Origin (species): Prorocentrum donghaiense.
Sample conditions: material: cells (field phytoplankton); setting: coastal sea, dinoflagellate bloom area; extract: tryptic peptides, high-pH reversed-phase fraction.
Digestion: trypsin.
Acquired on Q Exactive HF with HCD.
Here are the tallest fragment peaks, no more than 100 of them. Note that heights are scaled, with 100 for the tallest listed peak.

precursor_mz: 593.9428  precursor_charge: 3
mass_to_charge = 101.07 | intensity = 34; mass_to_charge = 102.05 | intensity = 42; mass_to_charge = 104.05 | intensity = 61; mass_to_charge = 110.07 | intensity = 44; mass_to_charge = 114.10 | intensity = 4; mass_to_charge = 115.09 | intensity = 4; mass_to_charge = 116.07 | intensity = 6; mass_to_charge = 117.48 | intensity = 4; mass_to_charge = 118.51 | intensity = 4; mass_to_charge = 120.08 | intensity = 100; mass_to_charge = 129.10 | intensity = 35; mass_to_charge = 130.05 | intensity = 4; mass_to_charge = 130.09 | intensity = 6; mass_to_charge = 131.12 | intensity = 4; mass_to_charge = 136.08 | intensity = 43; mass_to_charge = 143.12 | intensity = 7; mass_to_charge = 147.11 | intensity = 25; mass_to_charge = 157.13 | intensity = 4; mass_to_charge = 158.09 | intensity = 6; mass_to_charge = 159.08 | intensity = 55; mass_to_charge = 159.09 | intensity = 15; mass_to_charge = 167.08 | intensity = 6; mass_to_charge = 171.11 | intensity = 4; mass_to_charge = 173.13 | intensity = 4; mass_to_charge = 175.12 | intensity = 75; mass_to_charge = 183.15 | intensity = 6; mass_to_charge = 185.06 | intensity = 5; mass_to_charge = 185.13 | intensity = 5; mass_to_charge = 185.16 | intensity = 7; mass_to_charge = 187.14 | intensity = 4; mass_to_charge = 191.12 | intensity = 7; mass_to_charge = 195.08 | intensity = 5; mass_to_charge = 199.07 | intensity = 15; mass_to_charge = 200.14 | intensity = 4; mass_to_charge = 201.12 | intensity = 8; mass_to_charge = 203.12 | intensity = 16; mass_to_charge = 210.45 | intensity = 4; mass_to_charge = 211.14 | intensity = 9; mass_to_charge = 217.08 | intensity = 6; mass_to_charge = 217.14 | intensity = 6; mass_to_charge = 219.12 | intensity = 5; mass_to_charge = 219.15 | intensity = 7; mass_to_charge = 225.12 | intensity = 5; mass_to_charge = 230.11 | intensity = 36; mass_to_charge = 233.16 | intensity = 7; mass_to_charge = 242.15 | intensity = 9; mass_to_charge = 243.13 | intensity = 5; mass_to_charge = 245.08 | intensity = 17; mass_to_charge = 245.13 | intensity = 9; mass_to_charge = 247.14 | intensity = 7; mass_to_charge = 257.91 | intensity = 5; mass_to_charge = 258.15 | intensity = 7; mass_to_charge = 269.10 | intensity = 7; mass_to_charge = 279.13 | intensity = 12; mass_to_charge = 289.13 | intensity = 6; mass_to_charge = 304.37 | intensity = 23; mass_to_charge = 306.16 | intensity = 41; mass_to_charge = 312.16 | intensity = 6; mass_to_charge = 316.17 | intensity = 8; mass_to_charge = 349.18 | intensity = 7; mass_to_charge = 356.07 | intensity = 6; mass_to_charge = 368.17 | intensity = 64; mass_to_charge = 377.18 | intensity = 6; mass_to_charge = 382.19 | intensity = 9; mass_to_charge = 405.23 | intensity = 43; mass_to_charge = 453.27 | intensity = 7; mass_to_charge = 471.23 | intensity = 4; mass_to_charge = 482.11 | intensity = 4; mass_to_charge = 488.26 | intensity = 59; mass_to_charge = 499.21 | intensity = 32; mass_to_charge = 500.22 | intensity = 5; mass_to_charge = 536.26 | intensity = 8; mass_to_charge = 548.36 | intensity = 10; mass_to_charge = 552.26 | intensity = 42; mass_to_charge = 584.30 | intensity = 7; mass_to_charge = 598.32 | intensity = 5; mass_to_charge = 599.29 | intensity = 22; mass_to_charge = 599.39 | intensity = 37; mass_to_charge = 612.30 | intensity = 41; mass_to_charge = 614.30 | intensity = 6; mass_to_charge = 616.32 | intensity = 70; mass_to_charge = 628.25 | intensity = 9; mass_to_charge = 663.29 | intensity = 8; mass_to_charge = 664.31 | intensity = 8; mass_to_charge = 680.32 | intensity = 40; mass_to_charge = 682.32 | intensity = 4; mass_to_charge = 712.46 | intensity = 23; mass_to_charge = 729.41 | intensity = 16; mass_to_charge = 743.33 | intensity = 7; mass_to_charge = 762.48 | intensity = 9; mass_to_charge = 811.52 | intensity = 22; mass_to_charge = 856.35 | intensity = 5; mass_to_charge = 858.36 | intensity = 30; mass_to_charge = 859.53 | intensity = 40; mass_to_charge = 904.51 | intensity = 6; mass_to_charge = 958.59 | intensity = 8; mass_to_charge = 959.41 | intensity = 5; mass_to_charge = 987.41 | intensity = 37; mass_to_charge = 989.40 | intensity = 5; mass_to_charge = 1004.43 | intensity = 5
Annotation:
  175.12 y1+ +R
  306.16 y2+ +M
  405.23 y3+ +V
  203.12 y3++
  552.26 y4+ +M(+15.99)
  680.32 y5+ +Q
  368.17 b3+ +MVH
  499.21 b4+ +M
  612.30 b5+ +L
  858.36 b7+ +MD
  987.41 b8+ +E
  158.09 y1-NH3+
  289.13 y2-NH3+
  488.26 y4-CH4SO+
  616.32 y5-CH4SO+
  663.29 y5-NH3+
  729.41 y6-CH4SO+
  584.30 a5+
  382.19 internal-HML
  101.07 imm Q
  102.05 imm E
  104.05 imm M
  110.07 imm H
Rank 1: MVHMLMDELQM(+15.99)VMR (0.99)
Chemical formula: C73H126N20O21S5; Precursor mass error: +3.1 ppm; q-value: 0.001; Precursor neutral mass: 1778.807 Da